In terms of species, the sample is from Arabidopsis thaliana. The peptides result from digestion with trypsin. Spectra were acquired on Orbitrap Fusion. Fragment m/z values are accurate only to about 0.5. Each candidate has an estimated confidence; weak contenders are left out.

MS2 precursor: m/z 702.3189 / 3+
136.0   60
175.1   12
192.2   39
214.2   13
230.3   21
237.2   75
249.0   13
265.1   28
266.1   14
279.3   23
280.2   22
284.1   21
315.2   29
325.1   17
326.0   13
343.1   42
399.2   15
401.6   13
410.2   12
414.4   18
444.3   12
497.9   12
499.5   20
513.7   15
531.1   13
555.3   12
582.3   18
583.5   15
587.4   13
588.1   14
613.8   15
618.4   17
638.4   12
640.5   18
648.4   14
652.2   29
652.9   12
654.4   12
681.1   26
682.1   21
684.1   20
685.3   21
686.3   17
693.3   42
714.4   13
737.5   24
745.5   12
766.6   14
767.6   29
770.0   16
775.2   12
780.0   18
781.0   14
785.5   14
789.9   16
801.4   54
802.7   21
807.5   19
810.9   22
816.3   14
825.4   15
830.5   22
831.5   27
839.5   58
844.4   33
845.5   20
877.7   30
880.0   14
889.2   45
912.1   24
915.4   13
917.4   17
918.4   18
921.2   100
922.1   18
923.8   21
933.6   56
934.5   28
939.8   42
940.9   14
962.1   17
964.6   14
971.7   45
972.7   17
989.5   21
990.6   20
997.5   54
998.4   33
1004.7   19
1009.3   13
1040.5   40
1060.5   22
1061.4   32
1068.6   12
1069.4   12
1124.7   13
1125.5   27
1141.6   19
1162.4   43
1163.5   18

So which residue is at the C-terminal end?
That is lysine (K).

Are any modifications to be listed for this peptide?
Yes, it is modified: oxidation on M17.

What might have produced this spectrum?
YTYGSSSGPHAPVPSAM(ox)DHK, probability 0.99

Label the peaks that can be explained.
136.0 -> imm(Y), 237.2 -> a2, 265.1 -> b2, 284.1 -> y2, 399.2 -> y3, 410.2 -> b3-H2O, 652.9 -> b13 2+, 767.6 -> y15 2+, 801.4 -> y7, 810.9 -> y16 2+, 839.5 -> y17 2+, 921.2 -> y18 2+, 971.7 -> y19 2+, 997.5 -> y9, 998.4 -> y9 iso1, 1068.6 -> y10

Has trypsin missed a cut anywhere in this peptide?
No.

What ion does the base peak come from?
The ion y18 2+ accounts for m/z 921.2: the last 18 residues (YGSSSGPHAPVPSAMDHK), charge 2+.

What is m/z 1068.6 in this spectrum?
The m/z 1068.6 peak is y10, meaning the last 10 residues (APVPSAMDHK), charge 1+.